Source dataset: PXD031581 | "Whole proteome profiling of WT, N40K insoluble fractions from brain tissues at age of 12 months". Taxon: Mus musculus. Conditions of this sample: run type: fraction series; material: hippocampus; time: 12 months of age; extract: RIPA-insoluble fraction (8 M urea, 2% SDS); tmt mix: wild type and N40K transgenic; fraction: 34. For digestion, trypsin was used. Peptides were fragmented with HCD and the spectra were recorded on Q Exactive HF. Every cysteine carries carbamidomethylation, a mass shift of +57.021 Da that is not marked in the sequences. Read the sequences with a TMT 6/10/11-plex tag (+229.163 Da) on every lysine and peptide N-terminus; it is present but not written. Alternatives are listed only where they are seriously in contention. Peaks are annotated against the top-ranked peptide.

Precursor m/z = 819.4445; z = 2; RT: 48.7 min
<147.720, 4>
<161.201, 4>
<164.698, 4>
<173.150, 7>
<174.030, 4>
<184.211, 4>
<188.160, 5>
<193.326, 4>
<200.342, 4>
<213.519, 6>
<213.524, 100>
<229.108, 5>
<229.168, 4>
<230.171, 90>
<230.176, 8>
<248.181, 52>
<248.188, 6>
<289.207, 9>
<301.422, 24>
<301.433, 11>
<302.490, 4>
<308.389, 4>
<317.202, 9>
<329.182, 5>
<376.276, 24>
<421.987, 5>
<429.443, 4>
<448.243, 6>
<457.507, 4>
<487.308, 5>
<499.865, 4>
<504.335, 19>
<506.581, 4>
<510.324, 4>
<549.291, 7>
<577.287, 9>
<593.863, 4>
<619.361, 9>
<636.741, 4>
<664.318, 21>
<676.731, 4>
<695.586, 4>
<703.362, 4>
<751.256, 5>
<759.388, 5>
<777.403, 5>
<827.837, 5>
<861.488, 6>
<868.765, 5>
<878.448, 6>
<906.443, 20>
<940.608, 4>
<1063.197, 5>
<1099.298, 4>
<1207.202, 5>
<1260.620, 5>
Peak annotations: 376.276 -> y1 | 504.335 -> y2 | 619.361 -> y3 | 861.488 -> y5 | 317.202 -> b1 | 448.243 -> b2 | 577.287 -> b3 | 664.318 -> b4 | 777.403 -> b5 | 906.443 -> b6 | 487.308 -> y2-NH3 | 759.388 -> b5-H2O | 289.207 -> a1 | 549.291 -> a3 | 878.448 -> a6 | 230.171 -> cleaved tag
Top hit: SMESIEIDQK
Posterior probability: 99%
Mods: only the fixed ones; Error: -0.2 ppm; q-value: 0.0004; Protein match: Dual specificity mitogen-activated protein kinase kinase 7 (Map2k7, Q8CE90); Location: 102-111; Organism: Mus musculus; Measured neutral mass: 1636.874 Da